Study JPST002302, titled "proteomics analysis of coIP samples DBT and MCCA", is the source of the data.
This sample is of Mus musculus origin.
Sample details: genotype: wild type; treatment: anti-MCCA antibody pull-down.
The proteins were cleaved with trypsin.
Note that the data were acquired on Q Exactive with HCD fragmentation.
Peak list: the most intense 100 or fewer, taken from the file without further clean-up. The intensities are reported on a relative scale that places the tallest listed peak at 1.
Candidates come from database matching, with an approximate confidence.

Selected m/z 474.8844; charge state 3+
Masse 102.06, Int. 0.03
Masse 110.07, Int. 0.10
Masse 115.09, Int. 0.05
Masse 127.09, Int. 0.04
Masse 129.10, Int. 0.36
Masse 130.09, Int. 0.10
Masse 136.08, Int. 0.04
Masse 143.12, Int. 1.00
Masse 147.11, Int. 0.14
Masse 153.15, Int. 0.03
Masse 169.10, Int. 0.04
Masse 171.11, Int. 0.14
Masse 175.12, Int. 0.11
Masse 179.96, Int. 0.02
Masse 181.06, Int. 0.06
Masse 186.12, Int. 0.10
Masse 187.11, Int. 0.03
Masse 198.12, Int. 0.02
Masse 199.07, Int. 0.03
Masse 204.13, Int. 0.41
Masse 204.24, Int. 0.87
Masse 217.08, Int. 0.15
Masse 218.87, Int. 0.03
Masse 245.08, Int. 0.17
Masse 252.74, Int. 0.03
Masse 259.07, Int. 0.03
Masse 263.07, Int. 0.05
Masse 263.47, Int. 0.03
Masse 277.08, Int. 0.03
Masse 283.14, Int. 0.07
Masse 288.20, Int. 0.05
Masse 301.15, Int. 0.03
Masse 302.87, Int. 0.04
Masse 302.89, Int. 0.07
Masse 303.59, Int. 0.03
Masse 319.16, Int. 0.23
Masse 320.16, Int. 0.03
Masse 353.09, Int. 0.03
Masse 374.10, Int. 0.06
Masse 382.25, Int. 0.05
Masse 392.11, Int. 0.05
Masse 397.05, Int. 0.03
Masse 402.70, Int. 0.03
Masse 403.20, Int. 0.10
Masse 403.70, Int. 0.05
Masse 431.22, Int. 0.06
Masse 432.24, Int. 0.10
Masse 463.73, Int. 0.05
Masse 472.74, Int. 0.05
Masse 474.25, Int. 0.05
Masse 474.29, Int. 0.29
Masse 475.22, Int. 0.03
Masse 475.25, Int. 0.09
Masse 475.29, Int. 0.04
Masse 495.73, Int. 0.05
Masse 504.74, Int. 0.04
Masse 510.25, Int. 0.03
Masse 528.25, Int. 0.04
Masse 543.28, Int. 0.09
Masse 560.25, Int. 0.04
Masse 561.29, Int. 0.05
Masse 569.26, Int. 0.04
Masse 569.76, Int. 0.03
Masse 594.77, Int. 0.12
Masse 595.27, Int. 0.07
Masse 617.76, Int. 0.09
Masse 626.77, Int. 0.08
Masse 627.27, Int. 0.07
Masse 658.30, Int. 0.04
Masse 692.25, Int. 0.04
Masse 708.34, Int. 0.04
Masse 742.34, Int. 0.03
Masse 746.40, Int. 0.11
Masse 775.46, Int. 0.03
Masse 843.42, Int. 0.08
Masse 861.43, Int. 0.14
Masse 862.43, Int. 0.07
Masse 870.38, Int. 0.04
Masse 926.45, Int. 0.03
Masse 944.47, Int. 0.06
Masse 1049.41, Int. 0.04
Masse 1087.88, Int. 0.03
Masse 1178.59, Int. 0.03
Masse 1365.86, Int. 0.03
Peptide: AVDEM(+15.99)N(+0.98)GKELN(+0.98)GK
ID confidence: 99%
Modifications: oxidation on M5, deamidation on N6 and deamidation on N11
Chemical formula: C57H95N15O25S
Calculated monoisotopic mass: 1421.6344 Da
Error: -2.1 ppm
Bond coverage: 10 of 12
Precursor neutral mass: 1421.631 Da
Order not fixed by the main ion series: A1-V2, G7-K8
Fragment matches: 147.11 = y1, 204.13 = y2, 319.16 = y3, 432.24 = y4, 561.29 = y5, 746.40 = y7, 861.43 = y8, 431.22 = y8(2+), 504.74 = y9(2+), 569.26 = y10(2+), 626.77 = y11(2+), 171.11 = b2, 129.10 = y1-H2O, 130.09 = y1-NH3, 186.12 = y2-H2O, 187.11 = y2-NH3, 301.15 = y3-H2O, 543.28 = y5-H2O, 843.42 = y8-H2O, 944.47 = y9-CH4SO, 472.74 = y9-CH4SO(2+), 495.73 = y9-H2O(2+), 560.25 = y10-H2O(2+), 594.77 = y11-CH4SO(2+), 617.76 = y11-H2O(2+), 143.12 = a2, 217.08 = internal-DE-CO, 245.08 = internal-DE, 259.07 = internal-EM(+15.99)-H2O, 263.07 = internal-M(+15.99)N(+0.98), 277.08 = internal-EM(+15.99), 374.10 = internal-DEM(+15.99)-H2O, 392.11 = internal-DEM(+15.99), 102.06 = imm. E, 320.16 = y3 isotope, 569.76 = y10(2+) isotope, 595.27 = y11-CH4SO(2+) isotope, 627.27 = y11(2+) isotope, 862.43 = y8 isotope